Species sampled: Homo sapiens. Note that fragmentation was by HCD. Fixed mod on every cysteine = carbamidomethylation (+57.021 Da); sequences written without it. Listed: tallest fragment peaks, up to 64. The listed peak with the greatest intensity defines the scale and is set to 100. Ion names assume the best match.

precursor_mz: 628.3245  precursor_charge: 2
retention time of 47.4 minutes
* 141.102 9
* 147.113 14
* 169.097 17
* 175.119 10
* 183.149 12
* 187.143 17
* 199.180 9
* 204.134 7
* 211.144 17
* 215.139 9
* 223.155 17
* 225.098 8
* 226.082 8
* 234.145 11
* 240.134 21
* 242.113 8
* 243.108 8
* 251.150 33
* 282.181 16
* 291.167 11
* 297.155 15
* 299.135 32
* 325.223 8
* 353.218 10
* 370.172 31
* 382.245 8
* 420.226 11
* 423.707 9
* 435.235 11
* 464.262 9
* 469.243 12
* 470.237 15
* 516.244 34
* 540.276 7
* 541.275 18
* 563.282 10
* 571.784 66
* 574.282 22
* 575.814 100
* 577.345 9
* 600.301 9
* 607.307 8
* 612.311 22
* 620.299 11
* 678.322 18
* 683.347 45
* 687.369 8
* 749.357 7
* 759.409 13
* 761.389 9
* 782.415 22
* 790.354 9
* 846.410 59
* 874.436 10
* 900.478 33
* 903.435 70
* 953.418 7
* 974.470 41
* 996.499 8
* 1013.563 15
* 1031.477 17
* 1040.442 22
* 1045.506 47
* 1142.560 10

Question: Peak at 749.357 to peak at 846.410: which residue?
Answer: The difference is 97.053, which corresponds to proline (P), residue mass 97.053.

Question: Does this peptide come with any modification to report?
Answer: No, none.

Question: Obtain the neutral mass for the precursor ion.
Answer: Computed: 1254.634 Da. Method: (m/z − 1.00728) × 2.

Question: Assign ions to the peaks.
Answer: 175.12 [y1]; 435.24 [y3]; 678.32 [y6]; 749.36 [y7]; 846.41 [y8]; 423.71 [y8(2+)]; 903.44 [y9]; 974.47 [y10]; 1045.51 [y11]; 1142.56 [y12]; 571.78 [y12(2+)]; 211.14 [b2]; 282.18 [b3]; 353.22 [b4]; 183.15 [a2]; 325.22 [a4]; 240.13 [int. PAA]; 297.16 [int. PAAG]

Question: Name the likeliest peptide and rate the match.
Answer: LPAAGPAGGEPYR, probability 99%

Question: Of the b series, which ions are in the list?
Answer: b2, b3 and b4.